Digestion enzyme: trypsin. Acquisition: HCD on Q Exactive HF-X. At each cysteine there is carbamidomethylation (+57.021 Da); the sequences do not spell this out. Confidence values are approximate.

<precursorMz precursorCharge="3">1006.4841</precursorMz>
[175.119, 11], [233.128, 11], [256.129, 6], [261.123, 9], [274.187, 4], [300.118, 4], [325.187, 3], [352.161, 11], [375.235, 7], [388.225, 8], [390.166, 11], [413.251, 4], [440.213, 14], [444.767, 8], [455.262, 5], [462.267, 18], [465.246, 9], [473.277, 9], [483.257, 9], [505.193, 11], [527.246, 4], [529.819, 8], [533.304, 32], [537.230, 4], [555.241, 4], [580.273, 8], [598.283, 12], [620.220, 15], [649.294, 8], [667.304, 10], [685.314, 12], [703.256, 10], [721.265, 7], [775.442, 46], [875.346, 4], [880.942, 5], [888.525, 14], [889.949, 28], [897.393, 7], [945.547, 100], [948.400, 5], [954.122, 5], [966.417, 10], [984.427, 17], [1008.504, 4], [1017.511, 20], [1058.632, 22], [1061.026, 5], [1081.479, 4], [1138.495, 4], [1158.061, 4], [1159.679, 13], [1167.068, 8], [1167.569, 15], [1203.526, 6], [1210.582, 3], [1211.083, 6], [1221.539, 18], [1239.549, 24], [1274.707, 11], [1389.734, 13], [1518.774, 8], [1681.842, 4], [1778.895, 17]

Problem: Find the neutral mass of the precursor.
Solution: The calculation (m/z − 1.00728) × 3 returns 3016.430 Da.

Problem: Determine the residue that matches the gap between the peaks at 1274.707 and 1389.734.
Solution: They sit 115.027 apart, and that matches aspartate (D) (residue mass 115.027).

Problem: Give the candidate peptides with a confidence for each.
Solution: TGPGGLDSPDSPGTPYEDDTIGIK(gg)ASTVR
Confidence in the match: 99%

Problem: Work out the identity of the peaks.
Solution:
y8 945.547
y6 775.442
y5 533.304
y15++ 889.949
b14 1239.549
y9 1058.632
y18++ 1017.511
b14-H2O 1221.539
y4 462.267
y15 1778.895
b11 984.427
y21++ isotope 1167.569
int. PYEDD 620.220
y7 888.525
int. PGGLD 440.213
y12 1389.734
y10 1159.679
b7 598.283
b8 685.314
y1 175.119
int. PYE 390.166
int. PYED 505.193
b5-H2O 352.161
y11 1274.707
int. PY-CO 233.128
b8-H2O 667.304
b11-H2O 966.417
b6-H2O 465.246
b6 483.257
y8++ 473.277
int. PY 261.123
y21++ 1167.068
y6++ 388.225
y7++ 444.767
y13 1518.774
y9++ 529.819
b7-H2O 580.273
y3 375.235
b10 897.393
int. PYEDDT 721.265
y22++ isotope 1211.083
b3 256.129
y15-H2O++ 880.942
a6 455.262
y19++ 1061.026
y18-H2O++ 1008.504
int. PGGLDS 527.246
b13 1138.495
b12 1081.479
y2 274.187
int. DSP 300.118
int. PDSPGT 555.241
y21-H2O++ 1158.061
int. GIK(gg) 413.251
y14 1681.842
y22++ 1210.582
int. PGGL 325.187

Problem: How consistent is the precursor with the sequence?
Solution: With a calculated m/z of 1006.4827, the error comes to +1.4 ppm.

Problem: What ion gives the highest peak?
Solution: The ion y8 gives the peak at m/z 945.547; it corresponds to the last 8 residues (GIKASTVR), charge 1+.

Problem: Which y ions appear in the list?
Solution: y1, y2, y3, y4, y5, y6, y7, y8, y9, y10, y11, y12, y13, y14, y15, y18, y19, y21 and y22.

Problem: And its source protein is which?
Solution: General substrate transporter (A0A0F7SSK3), residues 22 to 50.